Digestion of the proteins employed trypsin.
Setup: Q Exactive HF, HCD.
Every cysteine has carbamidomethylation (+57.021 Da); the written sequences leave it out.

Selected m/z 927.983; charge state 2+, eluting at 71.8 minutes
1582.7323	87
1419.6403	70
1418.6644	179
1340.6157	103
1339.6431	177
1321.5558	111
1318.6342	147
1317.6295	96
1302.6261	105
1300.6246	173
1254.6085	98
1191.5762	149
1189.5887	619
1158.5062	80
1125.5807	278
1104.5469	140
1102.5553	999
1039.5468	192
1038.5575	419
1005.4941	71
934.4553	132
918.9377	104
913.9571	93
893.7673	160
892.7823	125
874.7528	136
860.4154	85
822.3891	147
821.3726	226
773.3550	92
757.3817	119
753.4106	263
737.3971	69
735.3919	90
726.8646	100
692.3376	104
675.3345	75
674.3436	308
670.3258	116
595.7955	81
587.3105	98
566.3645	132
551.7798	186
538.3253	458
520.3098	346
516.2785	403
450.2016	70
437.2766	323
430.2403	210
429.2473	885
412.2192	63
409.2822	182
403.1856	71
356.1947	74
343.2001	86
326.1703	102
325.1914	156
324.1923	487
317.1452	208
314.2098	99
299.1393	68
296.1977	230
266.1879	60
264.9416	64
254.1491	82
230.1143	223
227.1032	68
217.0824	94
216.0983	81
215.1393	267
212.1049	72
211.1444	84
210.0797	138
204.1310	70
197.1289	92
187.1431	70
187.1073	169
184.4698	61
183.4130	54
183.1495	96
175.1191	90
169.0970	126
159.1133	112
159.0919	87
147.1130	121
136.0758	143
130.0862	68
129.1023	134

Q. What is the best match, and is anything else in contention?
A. [Gln->pyro-Glu]-QIVLTQSPAIM[Oxidation]SASPGQK (prob. 99%)

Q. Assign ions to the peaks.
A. 129.1023 y1-H2O, 130.0862 y1-NH3, 147.1130 y1, 169.0970 internal-PA, 187.1431 internal-LT-CO, 197.1289 a2, 215.1393 internal-LT, 216.0983 internal-QS, 230.1143 internal-TQ, 296.1977 a3, 317.1452 internal-TQS, 324.1923 b3, 409.2822 a4, 412.2192 y4-NH3, 429.2473 y4, 437.2766 b4, 516.2785 y5, 520.3098 b5-H2O, 538.3253 b5, 551.7798 y11^2, 587.3105 y6, 674.3436 y7, 735.3919 b7-H2O, 753.4106 b7, 757.3817 y15-H2O^2, 821.3726 y8, 934.4553 y9, 1005.4941 y10, 1038.5575 y11-CH4SO, 1102.5553 y11, 1125.5807 y12-CH4SO, 1189.5887 y12, 1300.6246 y13-NH3, 1317.6295 y13, 1318.6342 y13 isotope